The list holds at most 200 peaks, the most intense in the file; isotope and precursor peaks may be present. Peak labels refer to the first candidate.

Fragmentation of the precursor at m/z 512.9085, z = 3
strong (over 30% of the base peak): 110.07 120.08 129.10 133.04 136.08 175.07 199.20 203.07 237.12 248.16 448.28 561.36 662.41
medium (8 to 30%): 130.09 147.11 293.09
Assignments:
147.11	y1
248.16	y2
448.28	y4
561.36	y5
662.41	y6
203.07	b2
129.10	y1-H2O
130.09	y1-NH3
175.07	a2
136.08	immonium Y
Best hit: DSTYSM(+15.99)SSTLSLTK, probability 0.90
Elemental formula: C63H105N15O27S
Cleavages seen: 6 of 13
Measured neutral mass: 1535.704 Da

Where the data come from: The sample originates from Rattus norvegicus. The study defines the protein composition of scent marks deposited by female rats and compares it with voided urine and clitoral gland extracts to identify the tissue origin of scent proteins. Samples come from Brown Norway and Wistar Han laboratory females and from wild-caught females, and were analysed by label-free quantitative proteomics. Sample details: method: nanoLC-MS/MS, data-dependent acquisition, label-free. Enzyme: trypsin.